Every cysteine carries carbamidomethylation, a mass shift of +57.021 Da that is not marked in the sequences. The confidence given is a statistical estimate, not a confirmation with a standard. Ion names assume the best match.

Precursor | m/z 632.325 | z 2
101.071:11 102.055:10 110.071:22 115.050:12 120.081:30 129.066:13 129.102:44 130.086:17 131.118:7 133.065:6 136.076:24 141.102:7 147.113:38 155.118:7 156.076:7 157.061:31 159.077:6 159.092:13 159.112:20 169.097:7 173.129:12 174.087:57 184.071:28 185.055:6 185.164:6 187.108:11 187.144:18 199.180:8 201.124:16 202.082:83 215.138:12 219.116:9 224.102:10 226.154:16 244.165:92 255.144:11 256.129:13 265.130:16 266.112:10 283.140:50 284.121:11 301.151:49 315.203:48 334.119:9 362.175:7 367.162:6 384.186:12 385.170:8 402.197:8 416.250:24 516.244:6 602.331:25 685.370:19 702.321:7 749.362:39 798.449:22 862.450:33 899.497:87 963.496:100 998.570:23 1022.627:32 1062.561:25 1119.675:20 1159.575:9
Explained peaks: 129.102 -> y1-18, 130.086 -> y1-17, 141.102 -> internal-AP-28, 147.113 -> y1, 159.092 -> Imm-W, 159.112 -> internal-SV-28, 169.097 -> internal-AP, 173.129 -> internal-VT-28, 174.087 -> a2, 184.071 -> b2-18, 185.055 -> b2-17, 187.108 -> internal-SV, 187.144 -> internal-TL-28, 201.124 -> internal-VT, 202.082 -> b2, 215.138 -> internal-TL, 226.154 -> y2-18, 244.165 -> y2, 283.140 -> b3-18, 284.121 -> b3-17, 301.151 -> b3, 315.203 -> y3, 334.119 -> internal-M[Oxidation]W, 362.175 -> internal-TLM[Oxidation], 384.186 -> b4-18, 385.170 -> b4-17, 402.197 -> b4, 416.250 -> y4, 602.331 -> y5, 685.370 -> y6-64, 749.362 -> y6, 798.449 -> y7-64, 862.450 -> y7, 899.497 -> y8-64, 963.496 -> y8, 998.570 -> y9-64, 1062.561 -> y9
Likeliest peptide: NSVTLM[Oxidation]WTAPK (firm)
Modified residues: oxidation on M6
Calculated monoisotopic mass: 1262.6329 Da
Matched intensity: 76%
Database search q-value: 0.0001
From protein: Titin isoform X1 (ttn.2, A0AC58GHF7)
Location: 18987-18997
Taxon: Danio rerio
Precursor neutral mass: 1262.635 Da
Stretches of unproven order: N1-S2

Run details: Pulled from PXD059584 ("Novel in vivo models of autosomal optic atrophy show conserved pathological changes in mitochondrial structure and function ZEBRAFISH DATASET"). The sample analysed here came from Danio rerio. Protease used: trypsin. The mass spectrometer was Q Exactive. Fragment peaks have been charge-reduced to 1+ wherever their charge could be determined.